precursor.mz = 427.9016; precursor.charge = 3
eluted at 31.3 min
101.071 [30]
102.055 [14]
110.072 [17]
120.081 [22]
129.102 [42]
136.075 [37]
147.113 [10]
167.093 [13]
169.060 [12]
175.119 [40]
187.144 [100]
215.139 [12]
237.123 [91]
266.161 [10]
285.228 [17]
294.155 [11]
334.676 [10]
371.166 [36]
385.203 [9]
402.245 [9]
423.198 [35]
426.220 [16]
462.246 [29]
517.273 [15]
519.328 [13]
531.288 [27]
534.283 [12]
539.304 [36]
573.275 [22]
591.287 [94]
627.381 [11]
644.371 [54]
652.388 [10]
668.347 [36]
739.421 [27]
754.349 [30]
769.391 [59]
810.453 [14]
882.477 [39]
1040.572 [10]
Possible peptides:
1. TLGQLTHEQVR [near certain]
Mods: none
Theoretical neutral mass: 1280.6837 Da
Precursor error: -0.6 ppm
Share of listed intensity explained: 37%
Cleavages seen: 7 of 10
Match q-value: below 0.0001
Protein match: Cation-transporting ATPase (A0A3Q0KRW0)
Neutral mass: 1280.683 Da
Order not fixed by the main ion series: T1-L2, G3-Q4, Q9-V10
Fragment matches: 101.071 -> imm(Q), 102.055 -> imm(E), 110.072 -> imm(H), 175.119 -> y1, 187.144 -> a2, 215.139 -> b2, 334.676 -> y5^2+, 385.203 -> y6^2+, 402.245 -> y3, 531.288 -> y4, 534.283 -> y9^2+, 668.347 -> y5, 769.391 -> y6, 882.477 -> y7

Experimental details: The sample under study is from Schistosoma mansoni. Conditions of this sample: material: esophageal fragment of adult worm; time: adult, 45 days after mouse infection. Peptides were generated by digestion with trypsin. Acquisition was done on Q Exactive HF.